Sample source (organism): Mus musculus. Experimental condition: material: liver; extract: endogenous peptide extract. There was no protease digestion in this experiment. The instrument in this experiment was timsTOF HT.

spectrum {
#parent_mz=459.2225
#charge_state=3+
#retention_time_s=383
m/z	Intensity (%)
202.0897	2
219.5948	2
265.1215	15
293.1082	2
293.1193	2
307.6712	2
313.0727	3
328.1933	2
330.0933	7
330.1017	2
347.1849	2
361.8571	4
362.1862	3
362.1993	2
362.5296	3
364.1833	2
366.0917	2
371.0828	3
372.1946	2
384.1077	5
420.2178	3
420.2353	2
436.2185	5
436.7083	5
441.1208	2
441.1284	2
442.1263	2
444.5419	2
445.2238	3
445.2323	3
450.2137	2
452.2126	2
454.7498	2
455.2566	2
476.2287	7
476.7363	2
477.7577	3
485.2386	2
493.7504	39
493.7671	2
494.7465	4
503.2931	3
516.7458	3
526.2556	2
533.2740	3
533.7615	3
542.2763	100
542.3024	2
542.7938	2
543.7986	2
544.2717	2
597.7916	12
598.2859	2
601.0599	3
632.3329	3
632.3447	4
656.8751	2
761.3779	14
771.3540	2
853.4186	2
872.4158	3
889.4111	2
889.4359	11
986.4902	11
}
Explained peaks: 265.12 [a(2)]; 293.11 [b(2)]; 307.67 [y(5)-H2O++]; 372.19 [y(6)-H2O++]; 436.22 [y(7)-H2O++]; 436.71 [y(7)-NH3++]; 445.22 [y(7)++]; 452.21 [internal EPPQ]; 485.24 [y(8)-NH3++]; 493.75 [y(8)++]; 503.29 [y(4)]; 533.27 [y(9)-H2O++]; 533.76 [y(9)-NH3++]; 542.28 [y(9)++]; 597.79 [y(10)-H2O++]; 598.29 [y(10)-NH3++]; 632.33 [y(5)]; 761.38 [y(6)]; 872.42 [y(7)-NH3]; 889.44 [y(7)]; 986.49 [y(8)]
Possible peptides:
  YEPPQEEKRAE (confident, 99%)
Precursor error: +3.0 ppm | Matched intensity: 68% | Cleavages seen: 6 of 10 | Source protein: c-Myc-binding protein (Mycbp, Q9EQS3) | Protein positions: 93-103 | Precursor neutral mass: 1374.646 Da | Stretches of unproven order: Y1-E2, K8-E11